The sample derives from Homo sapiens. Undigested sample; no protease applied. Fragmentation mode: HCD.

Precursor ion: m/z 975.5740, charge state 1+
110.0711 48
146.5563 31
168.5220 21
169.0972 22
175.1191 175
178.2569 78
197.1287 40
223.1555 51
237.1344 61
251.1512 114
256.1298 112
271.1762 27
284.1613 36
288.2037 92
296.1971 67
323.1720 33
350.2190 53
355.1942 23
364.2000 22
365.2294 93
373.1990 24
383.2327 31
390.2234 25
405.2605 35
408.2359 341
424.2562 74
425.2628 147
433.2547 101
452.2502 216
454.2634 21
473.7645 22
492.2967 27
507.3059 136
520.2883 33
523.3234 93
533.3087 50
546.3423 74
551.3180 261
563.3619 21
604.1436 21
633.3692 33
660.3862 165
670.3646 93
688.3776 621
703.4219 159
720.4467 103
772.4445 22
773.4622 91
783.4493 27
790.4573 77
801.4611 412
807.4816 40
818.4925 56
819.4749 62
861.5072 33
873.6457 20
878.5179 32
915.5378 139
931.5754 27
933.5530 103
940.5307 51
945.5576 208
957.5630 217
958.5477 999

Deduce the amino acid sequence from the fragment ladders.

The 1+ precursor at m/z 975.5740 corresponds to a neutral mass of 974.567 Da.

y series, C-terminal residue first, counted from water plus a proton (19.018):
y1 175.1191: +156.1013 = R
y2 288.2037: +113.0846 = L/I
y3 425.2628: +137.0591 = H
y? 720.4467: +295.1839 = an unread stretch
y? 807.4816: +87.0349 = S
y? 878.5179: +71.0363 = A
From: last y ion; to: whole peptide (MH+); difference: 97.06 = P

The b-ion series, read from the N-terminus, with a start of 1.007 (one proton):
b2 169.0972: +168.0899 = a mass that would fit A + P
b3 256.1298: +87.0326 = S
b5 452.2502: +196.1204 = a mass that would fit P + V
b6 551.3180: +99.0678 = V
b7 688.3776: +137.0596 = H
b8 801.4611: +113.0835 = L/I
From the end of the b ladder to the whole peptide (MH+, less water): 156.10 = R

Putting the steps together: PAS<196.1204>VHLR. This is not a full sequence. Leu and Ile weigh the same, so both are written L.

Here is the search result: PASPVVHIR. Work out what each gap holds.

196.1204 = PV (calculated 196.121)
Its calculated mass is 974.566 Da, and the precursor gives 974.567.

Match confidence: secure, 99%
Fragment ions:
175.1191: y1
288.2037: y2
425.2628: y3
720.4467: y6
807.4816: y7
878.5179: y8
169.0972: b2
256.1298: b3
452.2502: b5
551.3180: b6
688.3776: b7
801.4611: b8
507.3059: y4-17
703.4219: y6-17
790.4573: y7-17
533.3087: b6-18
670.3646: b7-18
783.4493: b8-18
424.2562: a5
523.3234: a6
660.3862: a7
773.4622: a8
957.5630: p-18
958.5477: p-17
197.1287: int. PV
223.1555: int. HI-28
237.1344: int. VH
251.1512: int. HI
284.1613: int. SPV
296.1971: int. PVV
350.2190: int. VHI
433.2547: int. PVVH
546.3423: int. PVVHI
110.0711: immonium H